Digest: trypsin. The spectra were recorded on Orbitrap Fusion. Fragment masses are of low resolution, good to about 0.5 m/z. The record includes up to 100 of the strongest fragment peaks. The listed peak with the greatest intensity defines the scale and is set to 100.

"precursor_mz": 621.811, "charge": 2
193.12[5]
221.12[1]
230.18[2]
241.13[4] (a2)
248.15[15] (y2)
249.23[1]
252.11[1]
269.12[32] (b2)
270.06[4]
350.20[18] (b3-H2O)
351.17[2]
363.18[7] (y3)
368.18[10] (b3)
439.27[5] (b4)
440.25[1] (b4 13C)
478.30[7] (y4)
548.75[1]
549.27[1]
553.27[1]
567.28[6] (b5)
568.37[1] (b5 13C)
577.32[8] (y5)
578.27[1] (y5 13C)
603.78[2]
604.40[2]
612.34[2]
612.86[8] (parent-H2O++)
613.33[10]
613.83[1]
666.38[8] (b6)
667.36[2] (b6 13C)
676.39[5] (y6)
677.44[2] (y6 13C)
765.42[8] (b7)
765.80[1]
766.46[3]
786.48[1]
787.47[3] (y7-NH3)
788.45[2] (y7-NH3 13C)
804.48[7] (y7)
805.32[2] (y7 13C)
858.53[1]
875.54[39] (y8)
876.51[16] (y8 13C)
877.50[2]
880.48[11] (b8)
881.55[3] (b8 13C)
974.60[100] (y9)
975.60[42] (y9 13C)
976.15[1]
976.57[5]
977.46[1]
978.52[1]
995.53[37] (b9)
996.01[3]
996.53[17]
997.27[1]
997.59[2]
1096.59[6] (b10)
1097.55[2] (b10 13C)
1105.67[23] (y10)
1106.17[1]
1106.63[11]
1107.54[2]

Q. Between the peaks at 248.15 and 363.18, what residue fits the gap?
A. Measured gap 115.03 versus residue mass 115.03: a match to aspartate (D).

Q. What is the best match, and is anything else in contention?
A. HMVAQVVDDTK [0.99]